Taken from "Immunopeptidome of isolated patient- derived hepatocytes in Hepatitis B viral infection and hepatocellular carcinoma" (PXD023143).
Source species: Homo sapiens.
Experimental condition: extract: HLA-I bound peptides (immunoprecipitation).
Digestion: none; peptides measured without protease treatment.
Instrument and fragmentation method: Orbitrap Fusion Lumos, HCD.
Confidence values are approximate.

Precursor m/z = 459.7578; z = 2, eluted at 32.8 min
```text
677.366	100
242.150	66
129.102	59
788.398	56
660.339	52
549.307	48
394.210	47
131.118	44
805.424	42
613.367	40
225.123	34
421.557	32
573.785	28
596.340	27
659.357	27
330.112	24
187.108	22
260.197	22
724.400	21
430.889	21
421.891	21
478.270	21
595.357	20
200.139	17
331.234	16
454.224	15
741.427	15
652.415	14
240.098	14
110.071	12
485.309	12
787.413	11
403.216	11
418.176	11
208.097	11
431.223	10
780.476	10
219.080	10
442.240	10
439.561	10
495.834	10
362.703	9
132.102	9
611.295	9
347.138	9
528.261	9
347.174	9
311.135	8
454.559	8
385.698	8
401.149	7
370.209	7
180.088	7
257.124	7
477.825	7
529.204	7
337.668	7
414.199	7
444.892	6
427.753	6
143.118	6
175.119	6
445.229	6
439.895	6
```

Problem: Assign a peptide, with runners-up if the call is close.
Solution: IQQAM(ox)AKI - 0.99

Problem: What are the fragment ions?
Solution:
- 132.102: y1
- 260.197: y2
- 331.234: y3
- 478.270: y4
- 549.307: y5
- 677.366: y6
- 805.424: y7
- 403.216: y7 2+
- 242.150: b2
- 370.209: b3
- 787.413: b7
- 394.210: b7 2+
- 485.309: y5-CH4SO
- 613.367: y6-CH4SO
- 660.339: y6-NH3
- 741.427: y7-CH4SO
- 788.398: y7-NH3
- 225.123: b2-NH3
- 385.698: b7-NH3 2+
- 200.139: int. AK
- 219.080: int. AM(ox)
- 257.124: int. QQ
- 347.138: int. QAM(ox)
- 347.174: int. M(ox)AK
- 418.176: int. QAM(ox)A

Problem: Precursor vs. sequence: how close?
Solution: m/z (calc) = 459.7575; error = +0.7 ppm.